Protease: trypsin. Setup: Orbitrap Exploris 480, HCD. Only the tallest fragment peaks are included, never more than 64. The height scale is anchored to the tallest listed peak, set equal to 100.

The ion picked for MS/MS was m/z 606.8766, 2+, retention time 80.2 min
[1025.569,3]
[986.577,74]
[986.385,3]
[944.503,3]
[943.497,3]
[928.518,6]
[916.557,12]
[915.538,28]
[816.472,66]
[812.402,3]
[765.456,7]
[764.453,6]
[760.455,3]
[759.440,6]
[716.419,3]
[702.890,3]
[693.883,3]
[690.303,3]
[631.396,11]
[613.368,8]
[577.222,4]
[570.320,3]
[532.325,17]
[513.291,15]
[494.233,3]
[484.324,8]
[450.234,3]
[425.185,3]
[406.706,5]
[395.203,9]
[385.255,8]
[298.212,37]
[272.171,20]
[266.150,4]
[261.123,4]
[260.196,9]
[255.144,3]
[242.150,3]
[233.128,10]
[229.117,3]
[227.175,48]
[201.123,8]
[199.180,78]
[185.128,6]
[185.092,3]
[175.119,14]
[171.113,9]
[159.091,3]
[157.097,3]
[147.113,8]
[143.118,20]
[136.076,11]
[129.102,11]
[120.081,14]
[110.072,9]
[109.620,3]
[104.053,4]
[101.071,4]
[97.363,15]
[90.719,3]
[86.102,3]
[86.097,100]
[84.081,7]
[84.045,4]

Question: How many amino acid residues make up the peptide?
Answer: Its length is 11 residues.

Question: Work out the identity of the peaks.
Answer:
175.119  y1
272.171  y2
385.255  y3
532.325  y4
631.396  y5
816.472  y7
915.538  y8
986.577  y9
227.175  b2
298.212  b3
255.144  y2-NH3
199.180  a2
129.102  internal VG-CO
143.118  internal AV-CO
157.097  internal VG
171.113  internal AV
185.128  internal IA
84.045  imm Q-NH3
86.097  imm L/I
101.071  imm Q
120.081  imm F

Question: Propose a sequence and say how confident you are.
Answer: {"LIAVGQVFLPR": 0.99}

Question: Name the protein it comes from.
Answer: Glutamate synthase [NADPH] large chain (Pden_0488, A1AZA6), residues 105 to 115.